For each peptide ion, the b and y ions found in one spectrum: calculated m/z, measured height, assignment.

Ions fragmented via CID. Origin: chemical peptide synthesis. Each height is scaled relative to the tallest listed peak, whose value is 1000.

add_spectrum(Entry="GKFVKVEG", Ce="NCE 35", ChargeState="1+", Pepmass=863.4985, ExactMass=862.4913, peaks={333.192: (30, "b3"), 432.261: (410, "b4"), 531.314: (170, "y5"), 560.355: (320, "b5"), 659.424: (1000, "b6"), 678.382: (100, "y6"), 788.466: (860, "b7"), 806.477: (20, "y7")})

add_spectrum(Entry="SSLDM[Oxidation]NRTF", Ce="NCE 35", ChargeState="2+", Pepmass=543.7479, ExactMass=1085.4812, peaks={166.086: (100, "y1"), 175.071: (60, "b2"), 267.134: (260, "y2"), 288.155: (40, "b3"), 342.660: (20, "y5²⁺"), 400.174: (30, "y6²⁺"), 403.182: (200, "b4"), 410.685: (40, "b7²⁺"), 423.235: (140, "y3"), 456.716: (1000, "y7²⁺"), 461.208: (600, "b8²⁺"), 500.232: (160, "y8²⁺"), 537.278: (260, "y4"), 550.218: (20, "b5"), 664.261: (40, "b6"), 684.313: (320, "y5"), 799.340: (710, "y6"), 820.362: (330, "b7"), 912.424: (170, "y7"), 921.409: (170, "b8")})

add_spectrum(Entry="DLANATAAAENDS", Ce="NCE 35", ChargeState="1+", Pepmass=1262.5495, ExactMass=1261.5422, peaks={485.235: (54, "b5"), 535.199: (54, "y5"), 586.283: (89, "b6"), 606.237: (661, "y6"), 657.320: (607, "b7"), 677.274: (750, "y7"), 728.357: (946, "b8"), 778.321: (1000, "y8"), 799.394: (18, "b9"), 849.358: (607, "y9"), 928.437: (89, "b10"), 963.401: (857, "y10"), 1034.438: (518, "y11"), 1042.480: (36, "b11"), 1147.523: (125, "y12"), 1157.507: (286, "b12")})

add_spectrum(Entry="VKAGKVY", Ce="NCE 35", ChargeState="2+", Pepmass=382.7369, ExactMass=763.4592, peaks={182.081: (110, "y1"), 228.171: (230, "b2"), 242.666: (10, "b5²⁺"), 281.150: (50, "y2"), 292.200: (20, "b6²⁺"), 299.208: (20, "b3"), 333.203: (290, "y6²⁺"), 356.229: (150, "b4"), 409.245: (10, "y3"), 466.266: (80, "y4"), 484.324: (60, "b5"), 537.303: (1000, "y5"), 583.393: (110, "b6"), 665.398: (30, "y6")})

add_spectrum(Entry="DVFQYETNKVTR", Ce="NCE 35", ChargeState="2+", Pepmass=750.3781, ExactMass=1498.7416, peaks={276.167: (240, "y2"), 362.171: (80, "b3"), 375.235: (190, "y3"), 490.230: (80, "b4"), 503.330: (130, "y4"), 505.767: (40, "y8²⁺"), 569.796: (130, "y9²⁺"), 617.373: (160, "y5"), 643.330: (1000, "y10²⁺"), 653.293: (100, "b5"), 692.865: (410, "y11²⁺"), 718.421: (450, "y6"), 782.336: (40, "b6"), 847.463: (460, "y7"), 883.383: (20, "b7"), 1010.527: (720, "y8"), 1125.521: (20, "b9"), 1138.585: (180, "y9"), 1224.589: (70, "b10"), 1285.654: (60, "y10"), 1325.637: (40, "b11")})

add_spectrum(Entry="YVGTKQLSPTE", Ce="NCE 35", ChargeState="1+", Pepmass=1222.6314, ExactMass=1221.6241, peaks={421.208: (20, "b4"), 549.303: (40, "b5"), 674.336: (20, "y6"), 677.362: (130, "b6"), 790.446: (370, "b7"), 802.430: (70, "y7"), 877.478: (1000, "b8"), 903.478: (30, "y8"), 960.500: (200, "y9"), 974.531: (40, "b9"), 1059.568: (10, "y10"), 1075.578: (170, "b10")})

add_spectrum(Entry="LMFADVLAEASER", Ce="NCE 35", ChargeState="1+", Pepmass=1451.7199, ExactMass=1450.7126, peaks={462.231: (80, "y4"), 591.273: (10, "y5"), 662.310: (30, "y6"), 677.333: (30, "b6"), 775.394: (40, "y7"), 790.417: (20, "b7"), 861.454: (20, "b8"), 874.463: (1000, "y8"), 989.490: (60, "y9"), 990.496: (40, "b9"), 1060.527: (20, "y10"), 1061.534: (20, "b10"), 1207.595: (70, "y11"), 1338.636: (20, "y12")})

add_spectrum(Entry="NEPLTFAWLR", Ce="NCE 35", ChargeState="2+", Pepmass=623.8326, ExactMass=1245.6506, peaks={244.093: (150, "b2"), 288.203: (30, "y2"), 341.146: (20, "b3"), 454.230: (20, "b4"), 474.282: (70, "y3"), 502.290: (1000, "y8²⁺"), 545.319: (80, "y4"), 555.277: (40, "b5"), 566.811: (20, "y9²⁺"), 692.388: (90, "y5"), 702.346: (20, "b6"), 773.383: (30, "b7"), 793.436: (100, "y6"), 906.520: (20, "y7"), 959.462: (20, "b8"), 1003.572: (830, "y8"), 1072.546: (20, "b9")})

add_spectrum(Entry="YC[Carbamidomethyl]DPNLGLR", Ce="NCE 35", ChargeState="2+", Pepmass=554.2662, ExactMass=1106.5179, peaks={175.119: (20, "y1"), 324.101: (340, "b2"), 345.224: (90, "y3"), 439.128: (280, "b3"), 458.309: (30, "y4"), 472.735: (90, "y8²⁺"), 536.181: (20, "b4"), 572.352: (10, "y5"), 669.404: (620, "y6"), 763.308: (70, "b6"), 784.431: (1000, "y7"), 933.413: (40, "b8"), 944.462: (50, "y8")})

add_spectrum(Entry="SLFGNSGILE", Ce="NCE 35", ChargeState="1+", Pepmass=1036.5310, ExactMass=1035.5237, peaks={518.282: (122, "y5"), 519.256: (122, "b5"), 606.288: (146, "b6"), 632.325: (98, "y6"), 663.310: (73, "b7"), 689.346: (512, "y7"), 776.394: (878, "b8"), 836.415: (878, "y8"), 889.478: (1000, "b9")})